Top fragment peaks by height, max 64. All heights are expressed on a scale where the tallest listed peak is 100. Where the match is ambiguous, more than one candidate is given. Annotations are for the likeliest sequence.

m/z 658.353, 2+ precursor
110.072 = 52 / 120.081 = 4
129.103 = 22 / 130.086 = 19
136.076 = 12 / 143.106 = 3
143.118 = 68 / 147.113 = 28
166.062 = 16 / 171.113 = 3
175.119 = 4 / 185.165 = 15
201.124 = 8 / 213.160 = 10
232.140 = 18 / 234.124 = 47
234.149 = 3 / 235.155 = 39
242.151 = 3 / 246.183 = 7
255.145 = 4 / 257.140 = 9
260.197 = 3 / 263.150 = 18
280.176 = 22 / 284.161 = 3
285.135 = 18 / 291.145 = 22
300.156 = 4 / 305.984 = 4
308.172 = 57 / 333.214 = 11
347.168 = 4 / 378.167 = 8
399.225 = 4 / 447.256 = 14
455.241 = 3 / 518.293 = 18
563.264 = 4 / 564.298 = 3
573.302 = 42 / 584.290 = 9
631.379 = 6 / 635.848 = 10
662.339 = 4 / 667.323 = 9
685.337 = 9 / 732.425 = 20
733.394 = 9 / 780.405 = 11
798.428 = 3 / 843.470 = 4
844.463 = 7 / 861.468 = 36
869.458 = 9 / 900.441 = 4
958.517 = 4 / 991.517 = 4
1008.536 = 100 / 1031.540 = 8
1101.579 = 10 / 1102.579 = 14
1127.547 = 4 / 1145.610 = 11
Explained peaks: 147.11 is y1 +K, 246.18 is y2 +V, 333.21 is y3 +S, 447.26 is y4 +N, 518.29 is y5 +A, 631.38 is y6 +I, 732.43 is y7 +T, 861.47 is y8 +E, 1008.54 is y9 +F, 1145.61 is y10 +H, 573.30 is y10++, 171.11 is b1 +(cam)-L, 308.17 is b2 +H, 455.24 is b3 +F, 584.29 is b4 +E, 685.34 is b5 +T, 869.46 is b7 +IA, 129.10 is y1-H2O, 130.09 is y1-NH3, 843.47 is y8-H2O, 991.52 is y9-NH3, 564.30 is y10-H2O++, 667.32 is b5-H2O, 780.41 is b6-H2O, 143.12 is a1, 280.18 is a2, 257.14 is internal HF-CO, 285.14 is internal HF, 378.17 is internal FET, 110.07 is H immonium, 120.08 is F immonium
Top candidate: (cam)-LHFETIANSVK
Estimated confidence: strong, 85%
Could also be: nothing close
Mods: carbamidomethylation on the N-terminus; Molecular formula: C59H94N16O18; Calculated monoisotopic mass: 1314.6932 Da; Matched intensity: 66%; Protein: 4-hydroxy-tetrahydrodipicolinate synthase (dapA2, Q17ZW8); Protein positions: 118-128; Measured neutral mass: 1314.691 Da; Order taken from the database: none

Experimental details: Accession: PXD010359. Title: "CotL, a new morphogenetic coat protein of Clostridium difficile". Sampled organism(s): Clostridioides difficile 630. Recorded for this sample: strain: 630; material: spores; extract: total spore proteins, urea 8 M. Digestion protease: trypsin. Spectra from Q Exactive HF, fragmentation method HCD.